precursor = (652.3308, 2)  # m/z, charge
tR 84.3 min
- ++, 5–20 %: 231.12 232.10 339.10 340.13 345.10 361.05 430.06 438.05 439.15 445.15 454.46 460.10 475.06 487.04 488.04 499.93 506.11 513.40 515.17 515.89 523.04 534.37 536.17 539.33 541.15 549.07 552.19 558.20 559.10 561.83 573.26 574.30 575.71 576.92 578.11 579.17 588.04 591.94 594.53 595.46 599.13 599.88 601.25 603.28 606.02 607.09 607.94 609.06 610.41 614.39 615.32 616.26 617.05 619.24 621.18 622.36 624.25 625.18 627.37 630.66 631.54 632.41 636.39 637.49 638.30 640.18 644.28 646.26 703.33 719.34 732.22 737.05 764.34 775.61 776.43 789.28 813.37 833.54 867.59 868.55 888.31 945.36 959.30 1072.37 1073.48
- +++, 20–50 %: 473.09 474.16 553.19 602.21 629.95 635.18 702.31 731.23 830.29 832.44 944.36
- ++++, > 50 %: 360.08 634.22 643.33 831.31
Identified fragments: b2 231.12; y3 345.10; b3 360.08; b3 13C 361.05; a4 445.15; b4 473.09; y4 474.16; y4 13C 475.06; y5 573.26; y5 13C 574.30; b5 602.21; b5 13C 603.28; precursor-H2O²⁺ 643.33; y6 702.31; y6 13C 703.33; b6 731.23; b6 13C 732.22; y7-H2O 813.37; b7 830.29; y7 831.31; y7 13C 832.44; y8 944.36; y8 13C 945.36; b8 959.30; b9 1072.37
Candidate sequences: {"[Delta:H(2)C(2)]-FGEIEEVELGR": "strong, 90%"}
Modifications: an acetaldehyde adduct on the N-terminus
Calculated mass: 1302.6456 Da
Error: +1.1 ppm
Share of listed intensity explained: 45%
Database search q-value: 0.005
Protein match: Dihydrolipoyllysine-residue acetyltransferase component of pyruvate dehydrogenase complex (aceF, P06959)
Residues: 397-407
Taxon: Escherichia coli
Observed mass: 1302.647 Da

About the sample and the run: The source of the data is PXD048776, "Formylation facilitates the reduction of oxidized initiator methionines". The sample under study is from Escherichia coli. Digestion enzyme: trypsin. Fragmentation technique: CID. Fragments were measured at unit resolution, so match them within 0.5 m/z.